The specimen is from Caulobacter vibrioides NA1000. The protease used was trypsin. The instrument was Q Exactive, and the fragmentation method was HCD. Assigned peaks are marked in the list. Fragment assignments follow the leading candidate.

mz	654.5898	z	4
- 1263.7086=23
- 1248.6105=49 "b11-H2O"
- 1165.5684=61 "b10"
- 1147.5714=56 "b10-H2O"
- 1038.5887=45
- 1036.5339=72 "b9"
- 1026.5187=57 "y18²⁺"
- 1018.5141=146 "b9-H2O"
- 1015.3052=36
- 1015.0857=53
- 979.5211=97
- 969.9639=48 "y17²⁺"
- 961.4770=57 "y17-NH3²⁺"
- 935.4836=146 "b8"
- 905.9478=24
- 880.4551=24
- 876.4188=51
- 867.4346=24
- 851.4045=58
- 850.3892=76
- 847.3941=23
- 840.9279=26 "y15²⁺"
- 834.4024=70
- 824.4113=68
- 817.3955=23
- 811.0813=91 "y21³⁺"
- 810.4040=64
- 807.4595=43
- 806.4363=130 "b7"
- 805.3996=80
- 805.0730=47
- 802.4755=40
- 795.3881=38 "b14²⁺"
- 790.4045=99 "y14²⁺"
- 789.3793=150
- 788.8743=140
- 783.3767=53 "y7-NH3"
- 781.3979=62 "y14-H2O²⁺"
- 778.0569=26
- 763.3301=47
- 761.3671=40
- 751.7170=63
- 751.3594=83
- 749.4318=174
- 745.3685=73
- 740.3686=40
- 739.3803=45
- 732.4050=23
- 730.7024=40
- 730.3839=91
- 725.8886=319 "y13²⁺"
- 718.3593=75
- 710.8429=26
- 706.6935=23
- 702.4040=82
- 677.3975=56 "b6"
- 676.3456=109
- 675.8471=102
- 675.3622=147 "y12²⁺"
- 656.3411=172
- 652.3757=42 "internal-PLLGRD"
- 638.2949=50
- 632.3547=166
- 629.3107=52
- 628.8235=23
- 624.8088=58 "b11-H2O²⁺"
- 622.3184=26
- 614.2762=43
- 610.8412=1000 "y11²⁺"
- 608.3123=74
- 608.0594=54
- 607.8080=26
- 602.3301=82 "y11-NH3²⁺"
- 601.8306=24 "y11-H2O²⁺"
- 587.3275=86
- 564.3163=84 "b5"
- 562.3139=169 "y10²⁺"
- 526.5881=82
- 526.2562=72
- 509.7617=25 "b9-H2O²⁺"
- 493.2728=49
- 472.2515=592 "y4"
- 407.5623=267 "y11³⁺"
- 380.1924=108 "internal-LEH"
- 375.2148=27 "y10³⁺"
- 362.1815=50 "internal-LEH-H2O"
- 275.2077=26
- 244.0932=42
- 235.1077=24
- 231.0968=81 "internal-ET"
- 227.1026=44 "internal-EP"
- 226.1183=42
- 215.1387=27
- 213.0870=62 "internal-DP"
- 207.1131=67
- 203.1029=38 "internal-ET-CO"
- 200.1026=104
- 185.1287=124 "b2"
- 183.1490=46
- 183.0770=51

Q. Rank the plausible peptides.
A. AILEHIEETETEPPLLGRDPAER
Certainty: 0.99

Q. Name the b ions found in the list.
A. b2, b5, b6, b7, b8, b9, b10 and b14.

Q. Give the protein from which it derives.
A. FtsZ-localized protein A (fzlA, A0A0H3CDY2), residues 72 to 94.

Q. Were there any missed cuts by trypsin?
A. 1 (after R18).

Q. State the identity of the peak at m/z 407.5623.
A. m/z 407.5623, ion y11³⁺, the last 11 residues (PPLLGRDPAER), charge 3+.